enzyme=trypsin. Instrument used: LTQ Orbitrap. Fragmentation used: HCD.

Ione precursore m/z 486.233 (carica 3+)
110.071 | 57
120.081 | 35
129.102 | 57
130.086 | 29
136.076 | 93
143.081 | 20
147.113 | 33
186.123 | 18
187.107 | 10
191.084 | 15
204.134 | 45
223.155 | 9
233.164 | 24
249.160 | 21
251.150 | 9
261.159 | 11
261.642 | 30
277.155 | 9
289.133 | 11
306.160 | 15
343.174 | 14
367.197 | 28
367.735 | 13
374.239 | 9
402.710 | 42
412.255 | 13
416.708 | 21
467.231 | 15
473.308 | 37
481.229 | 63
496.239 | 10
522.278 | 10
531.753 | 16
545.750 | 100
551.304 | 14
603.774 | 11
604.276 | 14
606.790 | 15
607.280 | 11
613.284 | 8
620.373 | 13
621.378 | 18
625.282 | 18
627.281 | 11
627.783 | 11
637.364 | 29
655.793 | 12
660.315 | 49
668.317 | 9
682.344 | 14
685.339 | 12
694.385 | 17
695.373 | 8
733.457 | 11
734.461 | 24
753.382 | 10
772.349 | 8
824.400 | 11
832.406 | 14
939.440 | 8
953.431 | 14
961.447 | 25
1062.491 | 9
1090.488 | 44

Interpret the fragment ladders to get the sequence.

The neutral mass calculated from the precursor m/z 486.233 and charge 3+ is 1455.677 Da.

With water plus a proton (19.018) as the starting point, the y ladder from the C-terminus reads:
y1 147.113: +128.095 = K
y2 204.134: +57.021 = G
y3 367.197: +163.063 = Y
y4 496.239: +129.042 = E
y5 625.282: +129.043 = E
y6 772.349: +147.067 = F
Step from the last y ion to MH+: 684.34 = residues not identified by this step

b series (read from the N-terminus; start 1.007, a proton):
b2 251.150: +250.143 = a gap that may be H + L/I (this step gives no order)
b4 522.278: +271.128 = a gap that may be D + R (this step gives no order)
b5 685.339: +163.061 = Y
b6 832.406: +147.067 = F
b7 961.447: +129.041 = E
b8 1090.488: +129.041 = E
The whole peptide (MH+ - H2O) lies 348.19 above the last b ion, matching residues not identified by this step

The steps fix (250.143 Da)(271.128 Da)YFEEYGK, where a mass stands for residues that they leave open.

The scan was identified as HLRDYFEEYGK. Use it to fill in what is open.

Gap 250.143 -> HL (250.143)
Gap 271.128 -> RD (271.128)
Total: 1455.678 Da calculated, 1455.677 Da from the precursor.

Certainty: secure, 99%
Labelled peaks: 110.071 = immonium H | 120.081 = immonium F | 129.102 = y(1)-H2O | 130.086 = y(1)-NH3 | 136.076 = immonium Y | 147.113 = y(1) | 186.123 = y(2)-H2O | 187.107 = y(2)-NH3 | 204.134 = y(2) | 223.155 = a(2) | 251.150 = b(2) | 261.642 = b(4)++ | 343.174 = b(5)++ | 367.197 = y(3) | 416.708 = b(6)++ | 481.229 = b(7)++ | 496.239 = y(4) | 522.278 = b(4) | 545.750 = b(8)++ | 603.774 = y(9)++ | 604.276 = y(9)++ iso1 | 625.282 = y(5) | 627.281 = b(9)++ | 627.783 = b(9)++ iso1 | 655.793 = b(10)++ | 660.315 = y(10)++ | 668.317 = b(5)-NH3 | 685.339 = b(5) | 772.349 = y(6) | 832.406 = b(6) | 961.447 = b(7) | 1062.491 = a(8) | 1090.488 = b(8)